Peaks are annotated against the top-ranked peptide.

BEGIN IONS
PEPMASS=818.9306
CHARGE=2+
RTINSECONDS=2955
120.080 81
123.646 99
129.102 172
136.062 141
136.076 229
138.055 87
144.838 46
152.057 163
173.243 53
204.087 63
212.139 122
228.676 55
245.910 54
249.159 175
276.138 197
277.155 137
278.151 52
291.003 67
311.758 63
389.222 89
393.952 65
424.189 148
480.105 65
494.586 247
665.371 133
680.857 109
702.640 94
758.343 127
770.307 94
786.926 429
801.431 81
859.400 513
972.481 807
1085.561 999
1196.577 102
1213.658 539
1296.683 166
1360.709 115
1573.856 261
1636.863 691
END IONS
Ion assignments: 758.343: y6, 859.400: y7 +T, 972.481: y8 +L, 1085.561: y9 +I, 1213.658: y10 +K, 1360.709: y11 +M[Oxidation], 680.857: y11 2+, 277.155: b2 +YL, 424.189: b3 +M[Oxidation], 665.371: b5 +KI, 249.159: a2, 786.926: p-CH4SO 2+, 276.138: int. M[Oxidation]K, 389.222: int. LM[Oxidation]K, 120.080: F immonium, 136.076: Y immonium
Top candidate: YLM[Oxidation]KILTERGYSF - almost certain, 99%
PTMs: oxidation on M3 | Chemical formula: C76H117N17O21S | Theoretical neutral mass: 1635.8331 Da | Precursor error: +8.3 ppm | Intensity explained: 61% | Cleavages seen: 6 of 12

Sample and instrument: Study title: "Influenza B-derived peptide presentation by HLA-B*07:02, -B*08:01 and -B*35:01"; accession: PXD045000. The origin of the sample is Homo sapiens. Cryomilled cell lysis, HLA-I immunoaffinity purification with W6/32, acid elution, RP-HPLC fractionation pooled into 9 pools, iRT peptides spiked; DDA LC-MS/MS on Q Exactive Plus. The sample: strain: C1R.B*35:01; material: B-lymphoblastoid cells; genotype: transfected with HLA-B*35:01; treatment: uninfected; extract: HLA class I peptides immunopurified with W6/32 antibody; fraction: pool 7. Protease digestion: not performed.